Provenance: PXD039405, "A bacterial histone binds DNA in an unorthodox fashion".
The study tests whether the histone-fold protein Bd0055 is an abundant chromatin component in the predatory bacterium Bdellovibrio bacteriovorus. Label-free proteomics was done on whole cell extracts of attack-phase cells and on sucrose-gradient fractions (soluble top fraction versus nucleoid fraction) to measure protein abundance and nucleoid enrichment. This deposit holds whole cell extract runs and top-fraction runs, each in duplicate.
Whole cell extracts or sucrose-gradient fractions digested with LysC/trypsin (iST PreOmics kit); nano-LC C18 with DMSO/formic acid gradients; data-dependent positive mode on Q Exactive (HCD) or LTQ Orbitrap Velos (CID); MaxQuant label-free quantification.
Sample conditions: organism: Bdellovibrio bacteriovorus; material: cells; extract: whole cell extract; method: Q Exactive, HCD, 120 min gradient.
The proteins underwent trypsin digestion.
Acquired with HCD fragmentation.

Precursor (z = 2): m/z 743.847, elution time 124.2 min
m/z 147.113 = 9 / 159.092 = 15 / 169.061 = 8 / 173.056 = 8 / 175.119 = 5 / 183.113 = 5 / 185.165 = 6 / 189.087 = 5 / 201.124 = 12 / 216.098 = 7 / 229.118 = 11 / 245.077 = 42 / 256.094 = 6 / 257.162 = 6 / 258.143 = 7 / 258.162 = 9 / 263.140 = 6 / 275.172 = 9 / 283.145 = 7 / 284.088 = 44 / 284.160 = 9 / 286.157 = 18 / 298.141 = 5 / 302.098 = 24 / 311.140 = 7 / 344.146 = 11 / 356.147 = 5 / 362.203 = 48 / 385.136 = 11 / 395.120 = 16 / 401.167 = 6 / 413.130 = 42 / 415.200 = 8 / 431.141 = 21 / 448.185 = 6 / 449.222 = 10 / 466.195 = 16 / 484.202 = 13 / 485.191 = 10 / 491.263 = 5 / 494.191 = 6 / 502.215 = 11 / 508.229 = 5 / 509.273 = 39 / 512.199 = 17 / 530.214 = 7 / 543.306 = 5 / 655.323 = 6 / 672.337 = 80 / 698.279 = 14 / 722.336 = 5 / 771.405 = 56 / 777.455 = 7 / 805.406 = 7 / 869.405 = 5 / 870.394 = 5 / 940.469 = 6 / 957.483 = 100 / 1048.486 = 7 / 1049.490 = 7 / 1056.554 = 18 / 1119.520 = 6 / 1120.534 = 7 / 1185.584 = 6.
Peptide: EGDEVWVYFSQK (firm, 99%)
Matched intensity: 78% | Bonds covered: 9 of 11 | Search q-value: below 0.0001 | Protein match: Peptidase C39-like domain-containing protein (B9G79_13360, A0A1Z3NAL1) | Location: 95-106
Assignments: 147.113 (y1+); 159.092 (immonium W); 169.061 (b2-H2O+); 173.056 (internal GD); 201.124 (internal EV-CO); 216.098 (internal SQ); 229.118 (internal EV); 245.077 (internal DE); 257.162 (y2-H2O+); 258.143 (y2-NH3+); 258.162 (internal VW-CO); 263.140 (internal VY); 275.172 (y2+); 283.145 (internal YF-CO); 284.088 (b3-H2O+); 286.157 (internal VW); 302.098 (b3+); 311.140 (internal YF); 344.146 (internal DEV); 362.203 (y3+); 401.167 (internal GDEV); 413.130 (b4-H2O+); 415.200 (internal EVW); 431.141 (b4+); 449.222 (internal WVY); 491.263 (y4-H2O+); 502.215 (a5+); 509.273 (y4+); 512.199 (b5-H2O+); 530.214 (b5+); 672.337 (y5+); 698.279 (b6-H2O+); 771.405 (y6+); 957.483 (y7+); 1056.554 (y8+)